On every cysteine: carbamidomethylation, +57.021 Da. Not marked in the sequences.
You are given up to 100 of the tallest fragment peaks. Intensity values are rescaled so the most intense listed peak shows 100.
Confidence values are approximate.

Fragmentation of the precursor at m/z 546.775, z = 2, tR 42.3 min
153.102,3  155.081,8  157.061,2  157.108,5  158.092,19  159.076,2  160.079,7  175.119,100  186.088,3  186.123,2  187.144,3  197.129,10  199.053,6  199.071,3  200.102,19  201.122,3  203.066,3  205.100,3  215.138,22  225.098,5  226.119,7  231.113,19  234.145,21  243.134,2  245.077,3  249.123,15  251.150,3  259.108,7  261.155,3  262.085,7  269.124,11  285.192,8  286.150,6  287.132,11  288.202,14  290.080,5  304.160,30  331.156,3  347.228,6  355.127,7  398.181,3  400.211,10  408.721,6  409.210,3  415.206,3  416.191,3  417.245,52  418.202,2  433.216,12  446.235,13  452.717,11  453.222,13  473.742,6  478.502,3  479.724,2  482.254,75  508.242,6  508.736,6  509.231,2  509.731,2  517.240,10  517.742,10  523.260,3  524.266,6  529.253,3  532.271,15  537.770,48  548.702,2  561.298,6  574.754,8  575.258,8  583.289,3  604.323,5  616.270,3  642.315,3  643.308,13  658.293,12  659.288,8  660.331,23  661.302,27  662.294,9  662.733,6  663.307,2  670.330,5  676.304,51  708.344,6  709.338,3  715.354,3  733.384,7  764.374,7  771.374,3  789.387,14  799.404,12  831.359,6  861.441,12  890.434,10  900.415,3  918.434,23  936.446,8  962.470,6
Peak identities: 175.119 is y1; 304.160 is y2; 417.245 is y3; 532.271 is y4; 660.331 is y5; 408.721 is y6++; 482.254 is y7++; 433.216 is b3; 676.304 is b5; 789.387 is b6; 918.434 is b7; 157.108 is y1-H2O; 158.092 is y1-NH3; 286.150 is y2-H2O; 287.132 is y2-NH3; 642.315 is y5-H2O; 643.308 is y5-NH3; 799.404 is y6-NH3; 473.742 is y7-NH3++; 259.108 is b2-H2O; 415.206 is b3-H2O; 416.191 is b3-NH3; 658.293 is b5-H2O; 771.374 is b6-H2O; 900.415 is b7-H2O; 249.123 is a2; 890.434 is a7; 537.770 is precursor-H2O++; 215.138 is int. IE-CO; 243.134 is int. IE
Top hit: EFRQDIER, probability 99%
Backbone bonds with an ion: 7 of 7
From protein: 7-alpha-hydroxysteroid dehydrogenase, putative (SPO3654, Q5LMA9)
Residues: 209-216
Species: Ruegeria pomeroyi
Measured neutral mass: 1091.535 Da
Order taken from the database: none

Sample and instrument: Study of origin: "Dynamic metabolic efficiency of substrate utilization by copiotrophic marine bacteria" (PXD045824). Species listed for the study: Alteromonas macleodii and Ruegeria pomeroyi DSS-3. Sample conditions: strain: DSS-3; material: cells; medium: acetate. Proteolysis: trypsin. Source instrument: Orbitrap Fusion.